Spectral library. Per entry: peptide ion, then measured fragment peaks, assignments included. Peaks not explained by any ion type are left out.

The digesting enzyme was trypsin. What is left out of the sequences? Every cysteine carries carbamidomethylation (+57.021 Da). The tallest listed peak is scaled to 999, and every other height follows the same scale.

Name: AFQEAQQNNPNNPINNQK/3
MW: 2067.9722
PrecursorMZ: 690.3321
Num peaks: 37
147.113 48 y1
183.149 72 int(PI-CO)
184.108 26 int(NP-CO)
191.118 644 a2
200.103 115 int(AQ)
211.146 24 int(PI)
212.103 296 int(NP)
219.113 282 b2
229.093 120 int(NN)
240.098 110 int(QE-H2O)
243.108 40 int(QN)
257.122 36 int(QQ)
258.108 176 int(QE)
258.145 71 y2-NH3
275.171 39 y2
276.135 64 int(FQ)
311.135 147 int(QEA-H2O)
325.188 45 int(NPI)
326.145 184 int(NNP)
328.160 52 int(AQQ)
329.144 204 int(QEA)
347.171 229 b3
357.151 153 int(QNN)
372.188 41 y3-NH3
389.214 146 y3
476.213 152 b4
486.231 44 y4-NH3
503.258 463 y4
530.223 37 b5-NH3
547.250 57 b5
616.348 92 y5
675.313 37 b6
696.373 138 y6-NH3
713.394 999 y6
827.441 269 y7
1021.514 183 y9-NH3
1038.532 295 y9
Confidence in the match: firm, 99%

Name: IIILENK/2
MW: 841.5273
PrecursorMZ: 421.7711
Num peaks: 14
84.081 45 immonium K-NH3
86.096 999 immonium L/I
129.102 83 y1-H2O
130.086 29 y1-NH3
147.113 37 y1
199.181 393 a2
227.175 145 b2
244.130 29 y2-NH3
261.156 135 y2
356.218 18 int(ILE)
372.189 53 y3-H2O
390.197 40 y3
503.283 63 y4
616.366 130 y5
Confidence in the match: firm, 99%

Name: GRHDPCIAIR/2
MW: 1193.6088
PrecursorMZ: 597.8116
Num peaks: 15
86.096 62 immonium L/I
110.071 930 immonium H
133.043 32 immonium C(cam)
175.119 288 y1
197.103 157 b2-NH3
214.130 150 b2
253.094 39 int(HD)
418.695 42 b7(2+)
449.190 33 b4-NH3
454.212 62 b8(2+)
466.215 840 b4
589.296 118 prec-NH3(2+)
729.406 999 y6
907.414 47 b8
981.487 112 y8
Confidence in the match: good, 95%